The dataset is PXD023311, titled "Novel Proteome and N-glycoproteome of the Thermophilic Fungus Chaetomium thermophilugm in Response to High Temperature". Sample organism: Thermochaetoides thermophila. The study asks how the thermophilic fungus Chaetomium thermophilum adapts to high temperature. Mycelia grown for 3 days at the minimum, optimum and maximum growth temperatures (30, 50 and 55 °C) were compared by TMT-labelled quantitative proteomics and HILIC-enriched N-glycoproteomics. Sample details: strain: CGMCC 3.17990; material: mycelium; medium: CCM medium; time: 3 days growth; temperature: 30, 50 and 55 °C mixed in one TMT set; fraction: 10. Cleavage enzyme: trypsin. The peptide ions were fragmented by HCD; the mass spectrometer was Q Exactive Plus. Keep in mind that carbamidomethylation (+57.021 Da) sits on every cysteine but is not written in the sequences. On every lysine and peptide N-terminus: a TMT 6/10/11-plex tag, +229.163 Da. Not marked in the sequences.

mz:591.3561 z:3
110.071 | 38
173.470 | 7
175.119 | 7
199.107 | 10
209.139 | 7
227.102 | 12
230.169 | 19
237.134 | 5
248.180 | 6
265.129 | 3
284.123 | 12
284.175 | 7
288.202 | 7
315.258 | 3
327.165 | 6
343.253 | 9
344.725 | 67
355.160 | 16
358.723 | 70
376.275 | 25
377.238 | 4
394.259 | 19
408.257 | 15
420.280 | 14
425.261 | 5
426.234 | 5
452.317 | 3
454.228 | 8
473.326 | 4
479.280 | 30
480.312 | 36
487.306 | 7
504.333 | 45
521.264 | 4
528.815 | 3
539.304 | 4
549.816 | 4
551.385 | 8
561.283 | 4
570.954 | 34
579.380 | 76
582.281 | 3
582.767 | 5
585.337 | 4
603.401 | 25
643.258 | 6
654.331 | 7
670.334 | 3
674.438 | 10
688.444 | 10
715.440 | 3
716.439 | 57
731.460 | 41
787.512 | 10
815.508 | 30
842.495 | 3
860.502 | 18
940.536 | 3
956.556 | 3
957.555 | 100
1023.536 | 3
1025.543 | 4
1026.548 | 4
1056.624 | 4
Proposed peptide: IHVHVPEGAVQK
P(correct): 0.99
PTMs: only the fixed ones
Calculated monoisotopic mass: 1771.0510 Da
Bond coverage: 11 of 11
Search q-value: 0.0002
Species: Chaetomium thermophilum
Residues the ladder does not order: none
Peak identities:
Imm-H: 110.071
int. PE-CO: 199.107
int. HV-CO: 209.139
int. PE: 227.102
tag ion: 230.169
int. HV: 237.134
int. PEG: 284.123
a1+: 315.258
b1+: 343.253
int. PEGA: 355.160
b4++: 358.723
y1+: 376.275
b5++: 408.257
a2+: 452.317
int. PEGAV: 454.228
y7++: 479.280
b2+: 480.312
y2-NH3+: 487.306
y2+: 504.333
y8++: 528.815
b8++: 549.816
a3+: 551.385
b3+: 579.380
b9++: 585.337
y3+: 603.401
y4+: 674.438
a4+: 688.444
b4+: 716.439
y5+: 731.460
a5+: 787.512
b5+: 815.508
y6-H2O+: 842.495
y6+: 860.502
y7-NH3+: 940.536
y7+: 957.555
y8+: 1056.624